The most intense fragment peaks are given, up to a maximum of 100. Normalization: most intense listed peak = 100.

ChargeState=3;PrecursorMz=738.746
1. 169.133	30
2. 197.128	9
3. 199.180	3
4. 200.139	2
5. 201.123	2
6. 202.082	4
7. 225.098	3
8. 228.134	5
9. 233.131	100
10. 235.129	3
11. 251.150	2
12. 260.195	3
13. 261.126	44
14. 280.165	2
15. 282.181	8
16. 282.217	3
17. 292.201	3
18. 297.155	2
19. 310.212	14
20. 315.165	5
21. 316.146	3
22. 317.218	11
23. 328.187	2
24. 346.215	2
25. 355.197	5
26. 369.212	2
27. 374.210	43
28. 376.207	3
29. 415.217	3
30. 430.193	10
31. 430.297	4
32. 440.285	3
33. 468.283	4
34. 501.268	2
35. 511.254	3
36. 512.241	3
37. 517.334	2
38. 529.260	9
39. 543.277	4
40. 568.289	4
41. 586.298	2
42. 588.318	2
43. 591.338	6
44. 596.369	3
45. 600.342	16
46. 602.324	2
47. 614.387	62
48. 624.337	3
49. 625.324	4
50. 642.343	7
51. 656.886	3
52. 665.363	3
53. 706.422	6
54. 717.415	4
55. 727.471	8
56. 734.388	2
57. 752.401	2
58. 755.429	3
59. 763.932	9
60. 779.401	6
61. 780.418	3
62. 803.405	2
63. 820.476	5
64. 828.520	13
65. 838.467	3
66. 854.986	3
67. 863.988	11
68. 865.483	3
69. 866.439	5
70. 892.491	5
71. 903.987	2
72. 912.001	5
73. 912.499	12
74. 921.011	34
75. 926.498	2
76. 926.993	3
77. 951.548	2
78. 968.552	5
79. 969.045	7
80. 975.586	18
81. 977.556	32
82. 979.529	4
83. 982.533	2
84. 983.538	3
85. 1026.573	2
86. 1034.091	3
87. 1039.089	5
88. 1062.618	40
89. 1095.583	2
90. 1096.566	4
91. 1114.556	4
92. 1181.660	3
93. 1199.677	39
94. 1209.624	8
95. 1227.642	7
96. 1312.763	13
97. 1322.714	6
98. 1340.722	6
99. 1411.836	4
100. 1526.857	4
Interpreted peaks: a2 at 233.131 | y6 at 614.387 | b2 at 261.126 | b3 at 374.210 | y10 at 1062.618 | y11 at 1199.677 | y17^2+ at 921.011 | y18^2+ at 977.556 | y9 at 975.586 | y11^2+ at 600.342 | b3-CH4SO at 310.212 | y12 at 1312.763 | y8 at 828.520 | y17-NH3^2+ at 912.499 | y3 at 317.218 | y16^2+ at 863.988 | internal NSLD at 430.193 | b2-CH4SO at 197.128 | y14^2+ at 763.932 | y7 at 727.471 | y18-NH3^2+ at 969.045 | b12-CH4SO at 1322.714 | y11-H2O^2+ at 591.338 | y13^2+ at 706.422 | internal PSLG at 355.197 | y17-H2O^2+ at 912.001 | y15^2+ at 820.476 | internal INS at 315.165 | internal IN at 228.134 | y18-H2O^2+ at 968.552 | y4 at 430.297 | internal PSLGI at 468.283 | y13 at 1411.836 | parent-CH4SO^3+ at 717.415 | y14 at 1526.857 | b10-NH3^2+ at 568.289 | internal NS at 202.082 | internal HS at 225.098 | y19^2+ at 1034.091 | y2 at 260.195 | y11-H2O at 1181.660 | y16-H2O^2+ at 854.986 | internal SLDV at 415.217 | y12^2+ at 656.886 | b8-CH4SO at 838.467 | internal IN-CO at 200.139 | internal SL at 201.123 | internal LDV at 328.187 | y5 at 517.334 | b9-CH4SO at 951.548 | internal INS-H2O at 297.155 | a3 at 346.215 | internal IH at 251.150
Sequences that fit:
- M[+15.9949]LINSLDVIHSFTIPSLGIK (prob. 99%)
Mods: oxidation on M1; Chemical formula: C101H168N24O29S; Calculated mass: 2213.2130 Da; Explained intensity: 77%; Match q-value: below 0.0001; From protein: Cytochrome c oxidase subunit 2 (cox2, B5T2Z0); Residues: 148-167; Stretches of unproven order: I19-K20

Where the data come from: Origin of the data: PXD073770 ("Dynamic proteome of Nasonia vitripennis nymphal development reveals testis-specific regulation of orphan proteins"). The material is from Nasonia vitripennis. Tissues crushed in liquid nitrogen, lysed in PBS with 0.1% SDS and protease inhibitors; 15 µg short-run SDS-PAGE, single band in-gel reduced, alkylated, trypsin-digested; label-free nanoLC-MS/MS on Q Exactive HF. The sample was digested using trypsin. Spectra were acquired on Q Exactive HF.